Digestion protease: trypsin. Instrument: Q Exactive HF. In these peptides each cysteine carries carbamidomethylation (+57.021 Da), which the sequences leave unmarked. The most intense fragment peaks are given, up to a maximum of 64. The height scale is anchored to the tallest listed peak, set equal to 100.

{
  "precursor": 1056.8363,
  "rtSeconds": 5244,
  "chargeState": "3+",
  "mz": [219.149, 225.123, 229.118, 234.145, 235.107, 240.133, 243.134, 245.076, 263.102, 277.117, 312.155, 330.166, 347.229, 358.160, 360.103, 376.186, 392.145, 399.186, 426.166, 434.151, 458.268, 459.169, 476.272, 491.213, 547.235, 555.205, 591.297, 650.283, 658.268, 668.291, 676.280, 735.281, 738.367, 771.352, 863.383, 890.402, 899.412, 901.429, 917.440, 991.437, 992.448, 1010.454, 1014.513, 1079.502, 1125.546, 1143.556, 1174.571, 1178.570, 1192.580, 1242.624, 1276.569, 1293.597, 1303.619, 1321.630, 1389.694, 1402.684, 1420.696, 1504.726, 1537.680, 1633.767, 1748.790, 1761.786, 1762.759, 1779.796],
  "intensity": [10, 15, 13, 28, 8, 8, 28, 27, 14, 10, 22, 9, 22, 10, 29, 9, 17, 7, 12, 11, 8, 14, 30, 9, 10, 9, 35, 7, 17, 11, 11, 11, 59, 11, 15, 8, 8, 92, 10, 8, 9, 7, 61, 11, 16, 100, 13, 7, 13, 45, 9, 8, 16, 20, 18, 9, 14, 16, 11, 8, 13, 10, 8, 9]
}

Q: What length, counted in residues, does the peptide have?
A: Number of residues: 27.

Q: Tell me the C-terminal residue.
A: Lysine, K.

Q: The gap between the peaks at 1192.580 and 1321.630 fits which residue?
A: Spacing 129.050 -> glutamate (E), residue mass 129.043.

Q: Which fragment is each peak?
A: b2-H2O at 225.123; internal DI at 229.118; y2 at 234.145; internal DF-CO at 235.107; b2 at 243.134; internal DE at 245.076; internal DF at 263.102; internal FE at 277.117; b3-H2O at 312.155; b3 at 330.166; y3 at 347.229; internal DEL at 358.160; internal DED at 360.103; internal FEV at 376.186; internal EDF at 392.145; b4-H2O at 399.186; internal YFD at 426.166; internal VDED at 459.169; y4 at 476.272; internal FEVD at 491.213; internal YFDE at 555.205; y5 at 591.297; b7-H2O at 658.268; b7 at 676.280; y6 at 738.367; b8-H2O at 771.352; b16++ at 890.402; b9-H2O at 899.412; y7 at 901.429; y8 at 1014.513; y9-H2O at 1125.546; y9 at 1143.556; b11-H2O at 1174.571; b11 at 1192.580; y10 at 1242.624; b12-H2O at 1303.619; b12 at 1321.630; y11 at 1389.694; b13-H2O at 1402.684; b13 at 1420.696; y12 at 1504.726; y13 at 1633.767; y14 at 1748.790; b16-H2O at 1761.786; b16-NH3 at 1762.759; b16 at 1779.796

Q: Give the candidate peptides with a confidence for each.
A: ELSSSGDIQKFEVDEDFVELYFDELSK
Match confidence: very high

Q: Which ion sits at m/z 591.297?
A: m/z 591.297 is identified as y5, representing the last 5 residues (DELSK), charge 1+.